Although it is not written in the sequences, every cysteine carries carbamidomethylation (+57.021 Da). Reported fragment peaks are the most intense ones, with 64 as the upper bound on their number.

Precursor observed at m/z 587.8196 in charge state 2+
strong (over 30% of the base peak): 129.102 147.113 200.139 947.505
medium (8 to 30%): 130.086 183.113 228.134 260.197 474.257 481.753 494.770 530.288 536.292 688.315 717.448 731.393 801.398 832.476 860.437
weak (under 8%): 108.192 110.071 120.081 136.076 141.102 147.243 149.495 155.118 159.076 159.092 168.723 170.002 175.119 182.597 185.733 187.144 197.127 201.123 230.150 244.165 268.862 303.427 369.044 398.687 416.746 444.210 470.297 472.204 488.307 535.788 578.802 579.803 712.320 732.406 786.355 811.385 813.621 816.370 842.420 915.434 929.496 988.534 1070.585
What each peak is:
129.10  y1-H2O+
130.09  y1-NH3+
147.11  y1+
200.14  a2+
228.13  b2+
230.15  TK internal
260.20  y2+
416.75  y7++
470.30  y4-H2O+
474.26  y8++
488.31  y4+
717.45  y6+
816.37  b7+
832.48  y7+
915.43  b8+
929.50  y8-H2O+
947.51  y8+
Peptide matches:
* NIDDTKEVLK [confident, 99%]
Molecular formula: C50H87N13O19
Theoretical neutral mass: 1173.6241 Da
Bond coverage: 7 of 9
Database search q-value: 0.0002
Organism: Flavobacterium johnsoniae
Measured neutral mass: 1173.625 Da
Order taken from the database: N1-I2, T5-K6
Likely co-fragmented peptide: DAKENLDEIK (2+), giving b4+ 444.21, y6+ 731.39, y7+ 860.44, y8+ 988.53

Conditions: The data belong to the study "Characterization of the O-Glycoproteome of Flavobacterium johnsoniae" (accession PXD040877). The sample is from Flavobacterium johnsoniae UW101. Sample details: strain: UW101; extract: SDS-PAGE gel bands, trypsin digest. Enzyme used for proteolysis: trypsin. Note that the instrument was Orbitrap Fusion Lumos.